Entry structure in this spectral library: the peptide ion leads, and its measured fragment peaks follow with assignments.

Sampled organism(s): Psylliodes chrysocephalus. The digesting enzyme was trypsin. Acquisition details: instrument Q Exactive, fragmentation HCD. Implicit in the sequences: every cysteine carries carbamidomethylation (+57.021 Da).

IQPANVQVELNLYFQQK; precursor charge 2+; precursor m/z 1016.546
141.103 | 0.129 "int(PA-CO)",
147.113 | 0.211 "y1",
168.066 | 0.109,
169.098 | 0.185 "int(PA)",
186.124 | 0.124,
204.086 | 0.329,
212.103 | 0.262,
225.123 | 0.222 "b2-NH3",
228.134 | 0.115 "int(VQ)",
242.150 | 0.751 "b2",
258.145 | 0.145 "y2-NH3",
275.171 | 0.221 "y2",
283.140 | 0.961 "int(PAN)",
291.166 | 0.210,
313.151 | 0.498,
354.214 | 0.401,
382.208 | 0.743 "int(PANV)",
385.221 | 0.166 "y3-H2O",
386.204 | 0.146 "y3-NH3",
403.230 | 0.153 "y3",
493.239 | 0.363,
507.256 | 0.129 "b5-NH3",
510.266 | 0.470 "int(PANVQ)",
537.305 | 0.122,
550.299 | 0.537 "y4",
592.311 | 0.189,
609.334 | 0.285 "int(PANVQV)",
623.348 | 0.175 "b6",
713.364 | 0.451 "y5",
744.907 | 0.135,
826.441 | 0.227 "y6",
865.472 | 0.129,
887.468 | 0.278 "y15-NH3²⁺",
895.976 | 1.000 "y15²⁺",
900.980 | 0.298,
923.450 | 0.134,
940.491 | 0.367 "y7",
951.001 | 0.119 "y16-H2O²⁺",
980.504 | 0.235,
1008.493 | 0.339,
1053.568 | 0.416 "y8",
1078.576 | 0.124,
1091.539 | 0.185,
1108.563 | 0.253,
1109.549 | 0.132,
1138.536 | 0.237,
1154.580 | 0.114,
1182.616 | 0.781 "y9",
1207.625 | 0.172,
1241.633 | 0.120,
1251.623 | 0.140,
1281.678 | 0.736 "y10",
1342.685 | 0.127,
1364.689 | 0.115,
1391.726 | 0.138 "y11-H2O",
1392.717 | 0.290 "y11-NH3",
1393.702 | 0.127,
1409.746 | 0.750 "y11",
1488.809 | 0.299,
1508.823 | 0.266 "y12",
1509.792 | 0.162,
1622.855 | 0.256 "y13",
1623.837 | 0.125,
1790.951 | 0.685 "y15"
Match confidence: very strong, 99%

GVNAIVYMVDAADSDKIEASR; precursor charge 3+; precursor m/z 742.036
157.097 | 0.233 "b2",
158.092 | 0.152 "y1-NH3",
171.113 | 0.162,
175.119 | 0.252 "y1",
185.165 | 0.265 "int(IV-CO)",
186.087 | 0.254 "int(NA)",
201.124 | 0.119,
213.160 | 0.214 "int(IV)",
223.108 | 0.129 "y4-NH3²⁺",
235.144 | 0.154 "int(VY-CO)",
240.098 | 0.134,
242.150 | 0.165,
251.102 | 0.148,
263.139 | 0.482 "int(VY)",
267.116 | 0.172 "int(YM-CO)",
271.140 | 0.749 "b3",
279.134 | 0.208,
288.204 | 0.198,
295.110 | 0.175 "int(YM)",
299.171 | 0.342 "int(NAI)",
314.182 | 0.255 "a4",
333.190 | 0.144 "y3",
342.177 | 0.844 "b4",
370.175 | 0.119,
373.174 | 0.147,
394.179 | 0.259 "int(VYM)",
400.127 | 0.265,
410.239 | 0.251,
421.169 | 0.148,
427.266 | 0.129 "a5",
438.228 | 0.124,
445.277 | 0.216,
455.260 | 0.215 "b5",
462.233 | 0.160 "y4",
496.777 | 0.142,
540.269 | 0.334,
581.787 | 0.180 "y11²⁺",
615.385 | 0.270,
639.303 | 0.337 "y12²⁺",
688.835 | 0.429 "y13²⁺",
703.411 | 0.164 "y6",
737.380 | 0.141,
754.357 | 0.521 "y14²⁺",
796.390 | 0.219,
828.503 | 0.164,
835.888 | 0.900 "y15²⁺",
885.422 | 1.000 "y16²⁺",
905.471 | 0.220 "y8",
909.475 | 0.308,
935.412 | 0.153,
941.964 | 0.283 "y17²⁺",
959.536 | 0.235,
988.512 | 0.134,
992.541 | 0.134,
1007.553 | 0.164,
1020.494 | 0.283 "y9",
1091.533 | 0.359 "y10",
1119.572 | 0.201,
1162.568 | 0.239 "y11",
1221.606 | 0.123,
1277.601 | 0.578 "y12",
1376.667 | 0.257 "y13",
1507.704 | 0.146 "y14",
1519.765 | 0.129
Match confidence: very strong, 99%

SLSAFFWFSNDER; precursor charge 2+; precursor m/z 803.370
120.081 | 0.251 "F immonium",
129.103 | 0.102,
130.086 | 0.057,
136.076 | 0.597,
141.102 | 0.061,
147.113 | 0.098,
159.092 | 0.060 "W immonium",
173.128 | 0.377 "a2",
175.119 | 0.139 "y1",
185.093 | 0.061,
199.181 | 0.066,
200.139 | 0.246,
201.123 | 0.287 "b2",
203.103 | 0.145,
213.086 | 0.114,
228.134 | 0.293,
231.097 | 0.312,
234.145 | 0.273,
249.160 | 0.904,
261.123 | 0.067,
270.145 | 0.197 "b3-H2O",
277.154 | 0.374,
288.160 | 0.084,
304.162 | 0.248 "y2",
306.143 | 0.105 "int(SAF)",
329.182 | 0.059,
330.169 | 0.091,
333.214 | 0.141,
341.181 | 0.248 "b4-H2O",
341.219 | 0.201,
375.167 | 0.055 "y6-H2O²⁺",
391.197 | 1.000,
442.270 | 0.067,
443.226 | 0.061,
446.300 | 0.079,
476.288 | 0.141,
478.264 | 0.061,
488.252 | 0.085 "b5-H2O",
504.283 | 0.325,
533.329 | 0.201,
617.372 | 0.060,
620.262 | 0.201 "y5",
661.388 | 0.179,
760.383 | 0.065,
767.333 | 0.405 "y6",
774.470 | 0.113,
888.516 | 0.228,
888.938 | 0.067,
953.412 | 0.543 "y7",
989.564 | 0.827,
1003.487 | 0.082,
1003.994 | 0.151,
1039.006 | 0.134,
1039.507 | 0.206,
1088.537 | 0.090,
1100.478 | 0.501 "y8",
1102.650 | 0.538,
1215.728 | 0.147,
1216.715 | 0.054,
1224.668 | 0.117,
1247.545 | 0.240 "y9",
1318.587 | 0.091 "y10",
1329.774 | 0.327,
1405.620 | 0.144 "y11"
Match confidence: very strong, 99%

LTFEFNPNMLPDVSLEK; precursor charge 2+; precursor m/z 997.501
138.055 | 0.133,
147.113 | 0.079 "y1",
159.092 | 0.058,
168.066 | 0.064,
173.129 | 0.074 "int(SL-CO)",
175.119 | 0.091,
183.113 | 0.059 "int(SL-H2O)",
187.144 | 0.074 "a2",
197.129 | 0.085 "b2-H2O",
201.123 | 0.089 "int(SL)",
204.088 | 0.111,
207.113 | 0.059,
212.103 | 0.092 "int(NP)",
215.139 | 0.118 "b2",
221.129 | 0.081 "int(TF-CO)",
243.135 | 0.057 "int(LE)",
249.124 | 0.185 "int(TF)",
258.145 | 0.068 "y2-H2O",
260.106 | 0.062,
262.118 | 0.086 "int(FN)",
277.118 | 0.289 "int(FE)",
288.202 | 0.082,
305.129 | 0.053,
312.154 | 0.069 "int(PDV)",
343.146 | 0.063 "int(PNM)",
344.198 | 0.256 "b3-H2O",
362.207 | 0.055 "b3",
373.149 | 0.060,
378.167 | 0.167 "int(TFE)",
389.239 | 0.067 "y3",
424.189 | 0.074 "int(FEF)",
456.230 | 0.081 "int(PNML)",
459.258 | 0.055,
463.256 | 0.076 "a4",
473.239 | 0.094 "b4-H2O",
476.276 | 0.179 "y4",
491.253 | 0.178 "b4",
525.238 | 0.082 "int(TFEF)",
570.268 | 0.062,
575.343 | 0.141 "y5",
620.309 | 0.060 "b5-H2O",
621.825 | 0.108 "y11²⁺",
638.316 | 0.092 "b5",
707.337 | 0.080,
717.325 | 0.075,
734.344 | 0.055 "b6-H2O",
735.342 | 0.081 "b6-NH3",
752.366 | 0.134 "b6",
767.380 | 0.060,
787.421 | 0.781 "y7",
873.449 | 0.086,
881.412 | 0.084,
900.504 | 0.224 "y8",
958.450 | 0.110,
994.499 | 0.061,
1031.547 | 0.141 "y9",
1056.493 | 0.057,
1065.540 | 0.101,
1145.581 | 0.076 "y10",
1242.639 | 1.000 "y11",
1244.624 | 0.056,
1356.689 | 0.232 "y12",
1503.746 | 0.150 "y13",
1504.730 | 0.071
Match confidence: very strong, 99%